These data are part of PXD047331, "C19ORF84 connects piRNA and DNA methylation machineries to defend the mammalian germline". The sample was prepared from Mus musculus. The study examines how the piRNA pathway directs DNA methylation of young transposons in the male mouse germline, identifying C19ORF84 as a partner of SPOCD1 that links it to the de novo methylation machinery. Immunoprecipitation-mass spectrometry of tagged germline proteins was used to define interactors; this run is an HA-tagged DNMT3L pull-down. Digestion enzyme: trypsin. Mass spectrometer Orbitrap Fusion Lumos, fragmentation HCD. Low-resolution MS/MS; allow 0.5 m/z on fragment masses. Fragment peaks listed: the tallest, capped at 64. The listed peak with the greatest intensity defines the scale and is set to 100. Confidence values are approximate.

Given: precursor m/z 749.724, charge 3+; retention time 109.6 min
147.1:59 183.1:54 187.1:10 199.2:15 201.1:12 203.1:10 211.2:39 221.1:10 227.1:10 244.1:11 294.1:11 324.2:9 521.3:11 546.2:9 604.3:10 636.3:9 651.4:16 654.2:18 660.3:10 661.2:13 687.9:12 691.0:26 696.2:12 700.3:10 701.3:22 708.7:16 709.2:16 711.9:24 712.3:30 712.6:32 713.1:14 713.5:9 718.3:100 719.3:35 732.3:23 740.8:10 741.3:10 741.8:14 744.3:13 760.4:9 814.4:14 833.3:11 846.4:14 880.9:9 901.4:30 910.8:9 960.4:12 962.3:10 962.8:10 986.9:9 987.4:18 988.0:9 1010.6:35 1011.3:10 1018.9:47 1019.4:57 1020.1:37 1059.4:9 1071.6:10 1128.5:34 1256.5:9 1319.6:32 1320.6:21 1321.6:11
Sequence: LPPIQQHILNM[Oxidation]LDPPTEM[Oxidation]K (very strong, 99%)
Modified residues: oxidation on M11 and oxidation on M18 | Share of listed intensity explained: 39% | Cleavages seen: 9 of 18 | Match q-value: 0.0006
Interpreted peaks:
147.1 59 y1
183.1 54 a2
187.1 10 unknown
199.2 15 unknown
201.1 12 unknown
203.1 10 unknown
211.2 39 b2
221.1 10 unknown
227.1 10 unknown
244.1 11 unknown
294.1 11 y2
324.2 9 unknown
521.3 11 unknown
546.2 9 unknown
604.3 10 y10^2 or y5-17
636.3 9 unknown
651.4 16 b11^2
654.2 18 unknown
660.3 10 unknown
661.2 13 y11^2
687.9 12 unknown
691.0 26 unknown
696.2 12 unknown
700.3 10 y6-18
701.3 22 y6-17
708.7 16 unknown
709.2 16 unknown
711.9 24 unknown
712.3 30 y18^3
712.6 32 unknown
713.1 14 unknown
713.5 9 unknown
718.3 100 y6
719.3 35 y6+i
732.3 23 unknown
740.8 10 unknown
741.3 10 unknown
741.8 14 unknown
744.3 13 unknown
760.4 9 unknown
814.4 14 b7
833.3 11 y7
846.4 14 unknown
880.9 9 unknown
901.4 30 unknown
910.8 9 unknown
960.4 12 unknown
962.3 10 unknown
962.8 10 unknown
986.9 9 unknown
987.4 18 unknown
988.0 9 unknown
1010.6 35 unknown
1011.3 10 unknown
1018.9 47 unknown
1019.4 57 y17^2
1020.1 37 unknown
1059.4 9 unknown
1071.6 10 unknown
1128.5 34 unknown
1256.5 9 unknown
1319.6 32 unknown
1320.6 21 unknown
1321.6 11 unknown